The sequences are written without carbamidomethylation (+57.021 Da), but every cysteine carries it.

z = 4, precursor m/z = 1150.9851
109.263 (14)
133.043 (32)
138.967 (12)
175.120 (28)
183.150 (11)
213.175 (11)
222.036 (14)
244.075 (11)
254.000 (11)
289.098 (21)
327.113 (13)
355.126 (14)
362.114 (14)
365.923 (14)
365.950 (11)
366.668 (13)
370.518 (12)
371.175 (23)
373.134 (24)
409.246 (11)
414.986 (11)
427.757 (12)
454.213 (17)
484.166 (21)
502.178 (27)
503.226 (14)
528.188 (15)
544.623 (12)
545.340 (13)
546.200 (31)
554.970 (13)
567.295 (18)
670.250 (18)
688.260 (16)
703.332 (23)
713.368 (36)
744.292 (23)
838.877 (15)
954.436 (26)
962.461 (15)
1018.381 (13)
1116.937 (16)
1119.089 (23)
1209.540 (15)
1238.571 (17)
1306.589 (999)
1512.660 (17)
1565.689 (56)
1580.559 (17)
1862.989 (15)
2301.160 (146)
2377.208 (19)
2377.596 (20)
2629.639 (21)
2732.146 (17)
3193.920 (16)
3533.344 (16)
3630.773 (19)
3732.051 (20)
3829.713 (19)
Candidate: ENEEWQSCGTACQPSCSNPTPICTLQCVPSCQCESGLLR
Conf.: 90%
Other possibilities: none
Molecular formula: C183H290N56O69S7
Error: +3.5 ppm
Bond coverage: 13 of 38
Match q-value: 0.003
Protein match: Chymotrypsin inhibitor (100576444, A0A7M7GAF4)
Position in protein: 32-70
Species: Apis mellifera
Order not fixed by the main ion series: E1-E3, Q6-Q13, P14-N18, P19-C23, T24-Q26, S30-C31, Q32-E34, S35-L38
Fragment annotation:
- y1, 175.12
- y5, 545.34
- y8, 962.46
- y10, 1209.54
- y11, 1306.59
- y12++, 703.33
- y13, 1565.69
- y16++, 954.44
- y21++, 1238.57
- b3, 373.13
- b4, 502.18
- b5, 688.26
- b13, 1580.56
- y14-NH3++, 838.88
- b3-H2O, 355.13
- b4-H2O, 484.17
- b5-H2O, 670.25
- int(CQ), 289.10
- int(CSN), 362.11
- int(PIC), 371.18
- int(PTPI), 409.25
- int(CTLQ), 503.23
- int(PSCSN), 546.20
- int(PICTLQ), 713.37
- immonium C(cam), 133.04

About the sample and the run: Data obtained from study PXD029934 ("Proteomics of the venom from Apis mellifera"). Taxon: Apis mellifera. Crude venom squeezed from glands and reservoirs into water; reduced, alkylated, trypsin-digested, desalted on C18; nano-LC on Acclaim PepMap C18 (123 min gradient) with Q Exactive HF-X, label-free data-dependent acquisition. Protease: trypsin. Acquired on Q Exactive HF-X.